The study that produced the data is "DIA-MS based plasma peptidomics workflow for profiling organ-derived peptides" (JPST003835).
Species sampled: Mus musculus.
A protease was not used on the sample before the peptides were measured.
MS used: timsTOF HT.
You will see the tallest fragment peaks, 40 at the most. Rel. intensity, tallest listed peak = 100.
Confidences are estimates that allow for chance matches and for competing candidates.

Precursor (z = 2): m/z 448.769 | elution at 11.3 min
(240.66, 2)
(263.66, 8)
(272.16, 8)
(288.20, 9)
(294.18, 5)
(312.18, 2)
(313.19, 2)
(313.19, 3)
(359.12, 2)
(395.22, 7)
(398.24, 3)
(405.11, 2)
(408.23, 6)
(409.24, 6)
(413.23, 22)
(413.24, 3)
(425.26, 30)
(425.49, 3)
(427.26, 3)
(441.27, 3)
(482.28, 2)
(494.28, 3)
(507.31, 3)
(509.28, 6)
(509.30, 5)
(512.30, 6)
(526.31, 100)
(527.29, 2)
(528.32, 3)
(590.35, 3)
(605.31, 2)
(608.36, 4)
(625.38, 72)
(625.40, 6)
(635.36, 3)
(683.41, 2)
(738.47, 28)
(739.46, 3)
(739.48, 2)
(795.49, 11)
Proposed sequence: TGLVTHRL
Probability: 99%
Other candidates: none close
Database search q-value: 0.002
From protein: Supervillin (Svil, Q8K4L3)
Location: 27-34
Species: Mus musculus
Neutral mass: 895.523 Da
Matched peaks:
| m/z | ion |
|---|---|
| 526.31 | y4 |
| 625.38 | y5 |
| 425.26 | y3 |
| 738.47 | y6 |
| 795.49 | y7 |
| 288.20 | y2 |
| 263.66 | y4(2+) |
| 272.16 | b3 |
| 395.22 | int THR |
| 408.23 | y3-17 |
| 509.28 | y4-17 |
| 608.36 | y5-17 |
| 313.19 | y5(2+) |
| 494.28 | int VTHR |
| 398.24 | y7(2+) |